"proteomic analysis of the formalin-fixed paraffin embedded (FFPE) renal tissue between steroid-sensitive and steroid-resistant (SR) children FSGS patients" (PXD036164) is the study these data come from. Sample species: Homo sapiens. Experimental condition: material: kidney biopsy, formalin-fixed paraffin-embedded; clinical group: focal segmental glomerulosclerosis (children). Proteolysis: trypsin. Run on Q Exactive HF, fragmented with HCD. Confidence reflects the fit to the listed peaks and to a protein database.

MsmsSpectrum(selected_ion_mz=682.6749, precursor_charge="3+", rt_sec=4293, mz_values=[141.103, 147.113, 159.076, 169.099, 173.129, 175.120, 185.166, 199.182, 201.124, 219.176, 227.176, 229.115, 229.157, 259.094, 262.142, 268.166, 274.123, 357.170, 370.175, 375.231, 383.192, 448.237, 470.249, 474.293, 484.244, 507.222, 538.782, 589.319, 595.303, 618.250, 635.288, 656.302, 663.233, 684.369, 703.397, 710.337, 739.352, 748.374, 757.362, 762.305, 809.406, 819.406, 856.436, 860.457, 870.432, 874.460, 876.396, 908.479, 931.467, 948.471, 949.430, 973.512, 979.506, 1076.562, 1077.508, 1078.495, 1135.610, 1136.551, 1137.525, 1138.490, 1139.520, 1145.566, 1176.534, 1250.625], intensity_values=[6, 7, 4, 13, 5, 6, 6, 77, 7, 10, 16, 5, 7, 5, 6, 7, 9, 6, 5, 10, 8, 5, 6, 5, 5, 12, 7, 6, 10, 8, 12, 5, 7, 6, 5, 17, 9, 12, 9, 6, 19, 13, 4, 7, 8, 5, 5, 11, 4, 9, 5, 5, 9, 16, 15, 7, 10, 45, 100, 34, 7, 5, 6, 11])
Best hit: IC(+57.02)PVE(+57.02)TLVEEAIQC(+57.02)AEK
ID confidence: favoured
Close rivals: (+57.02)-IC(+57.02)PVETLVEEAIQC(+57.02)AEK (outside chance)
The fragments leave the site open.
Protein match: Enoyl-CoA hydratase, mitochondrial (ECHS1, P30084)
Protein positions: 212-228
Ions assigned (first sequence): 147.113 -> y1; 274.123 -> b2; 470.249 -> b4; 507.222 -> y4; 618.250 -> y5-NH3; 635.288 -> y5; 656.302 -> b5; 739.352 -> b6-H2O; 748.374 -> y6; 757.362 -> b6; 819.406 -> y7; 870.432 -> b7; 1077.508 -> y9; 1176.534 -> y10